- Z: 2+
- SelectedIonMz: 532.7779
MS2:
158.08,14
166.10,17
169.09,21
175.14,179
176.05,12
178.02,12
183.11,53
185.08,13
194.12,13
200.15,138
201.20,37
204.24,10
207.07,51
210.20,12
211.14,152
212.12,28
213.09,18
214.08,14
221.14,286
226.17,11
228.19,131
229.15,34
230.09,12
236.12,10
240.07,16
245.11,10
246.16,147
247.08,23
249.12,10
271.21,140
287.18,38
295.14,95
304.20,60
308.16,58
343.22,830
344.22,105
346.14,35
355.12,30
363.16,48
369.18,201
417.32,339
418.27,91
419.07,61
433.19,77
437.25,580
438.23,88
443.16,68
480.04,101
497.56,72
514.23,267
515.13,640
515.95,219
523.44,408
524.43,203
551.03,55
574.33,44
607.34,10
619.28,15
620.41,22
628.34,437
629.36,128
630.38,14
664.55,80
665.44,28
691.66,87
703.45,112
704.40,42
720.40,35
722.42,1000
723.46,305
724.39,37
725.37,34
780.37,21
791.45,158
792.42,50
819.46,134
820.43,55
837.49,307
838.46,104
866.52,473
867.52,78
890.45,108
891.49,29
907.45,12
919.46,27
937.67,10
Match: ARN[+0.9840]GLDYVR
Assignment confidence: firm
Formula: C45H73N15O15 | Mass error: +0.2 ppm | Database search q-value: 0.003 | Protein's organism: Saccharomyces cerevisiae
Interpreted peaks: y6 = 722.42 | b3 = 343.22 | y3 = 437.25 | b6 = 628.34 | p-H2O++ = 523.44 | y7 = 837.49 | y6 M+1 = 723.46 | y1 = 175.14 | b7 = 791.45 | b2-NH3 = 211.14 | a2 = 200.15 | y7-H2O = 819.46 | b2 = 228.19 | b6 M+1 = 629.36 | b8 = 890.45 | y7 M+1 = 838.46 | y3 M+1 = 438.23 | b7 M+1 = 792.42 | b8 M+1 = 891.49

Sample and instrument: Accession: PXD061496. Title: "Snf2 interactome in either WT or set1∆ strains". Material from Saccharomyces cerevisiae was analysed. Snf2-GFP nanobody pull-downs; proteins stacked in NuPAGE gel, in-gel trypsin digestion. Sample details: material: Snf2-GFP affinity purification; extract: GFP nanobody pull-down, in-gel trypsin digest. Enzyme: trypsin. MS/MS acquired on Orbitrap Fusion. Fragment tolerance: 0.5 m/z.